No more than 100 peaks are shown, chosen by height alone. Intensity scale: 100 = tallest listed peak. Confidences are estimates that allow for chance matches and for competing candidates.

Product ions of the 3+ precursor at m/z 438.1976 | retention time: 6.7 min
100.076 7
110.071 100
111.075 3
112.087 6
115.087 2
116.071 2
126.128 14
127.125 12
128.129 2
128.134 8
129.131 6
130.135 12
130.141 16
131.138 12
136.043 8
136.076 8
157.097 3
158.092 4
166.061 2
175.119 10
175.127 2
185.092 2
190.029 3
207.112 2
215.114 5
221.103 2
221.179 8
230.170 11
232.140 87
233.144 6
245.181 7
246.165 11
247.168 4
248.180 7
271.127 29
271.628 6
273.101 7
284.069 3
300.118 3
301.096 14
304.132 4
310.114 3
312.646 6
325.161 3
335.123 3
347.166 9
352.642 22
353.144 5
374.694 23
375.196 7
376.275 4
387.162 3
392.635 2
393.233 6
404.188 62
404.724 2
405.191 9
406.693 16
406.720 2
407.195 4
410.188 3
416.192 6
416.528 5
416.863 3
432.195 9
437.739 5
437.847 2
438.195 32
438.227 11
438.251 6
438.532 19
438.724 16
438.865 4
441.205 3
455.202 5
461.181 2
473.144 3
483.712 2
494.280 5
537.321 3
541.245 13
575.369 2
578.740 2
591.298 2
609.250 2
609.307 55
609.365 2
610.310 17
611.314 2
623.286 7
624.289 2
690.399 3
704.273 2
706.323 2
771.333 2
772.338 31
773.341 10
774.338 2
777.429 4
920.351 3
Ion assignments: 175.119 y(1), 232.140 y(2), 347.166 y(3), 404.188 y(4), 541.245 y(5), 271.127 y(5)(2+), 704.273 y(6), 352.642 y(6)(2+), 920.351 y(8), 393.233 b(1), 494.280 b(2), 609.307 b(3), 772.338 b(4), 455.202 b(5)(2+), 483.712 b(6)(2+), 158.092 y(1)-NH3, 215.114 y(2)-NH3, 387.162 y(4)-NH3, 591.298 b(3)-H2O, 432.195 precursor-H2O(3+), 438.195 precursor(3+), 273.101 int. M(+31.99)H-CO, 301.096 int. M(+31.99)H, 310.114 int. HGD, 473.144 int. DM(+31.99)HG, 110.071 imm(H), 112.087 imm(R-NH3), 136.076 imm(Y), 230.170 whole tag, 126.128 reporter, 127.125 reporter, 128.129 reporter, 128.134 reporter, 129.131 reporter, 130.135 reporter, 130.141 reporter, 131.138 reporter, 111.075 imm(H)+i, 233.144 y(2)+i, 271.628 y(5)(2+)+i, 353.144 y(6)(2+)+i, 405.191 y(4)+i, 438.532 precursor(3+)+i, 438.865 precursor(3+)+2i, 610.310 b(3)+i, 611.314 b(3)+2i, 773.341 b(4)+i, 774.338 b(4)+2i
Candidate peptides:
* (+229.16)-YTDM(+31.99)HGDGR | 0.90
PTMs: a TMT 6/10/11-plex tag on the N-terminus and dioxidation on M4
Calculated mass: 1311.5717 Da
Precursor mass error: -0.5 ppm
Explained intensity: 74%
Cleavages seen: 8 of 8
From protein: Periplasmic [NiFe] hydrogenase large subunit (DQK91_07035, A0A6P1ZIP9)
Location: 348-356
Organism: Oceanidesulfovibrio marinus

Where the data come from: Material from Oceanidesulfovibrio marinus was analysed. Sample conditions: run type: fraction series; strain: CS1; material: cells. Proteolysis was carried out with trypsin. These are HCD spectra acquired on Q Exactive Plus.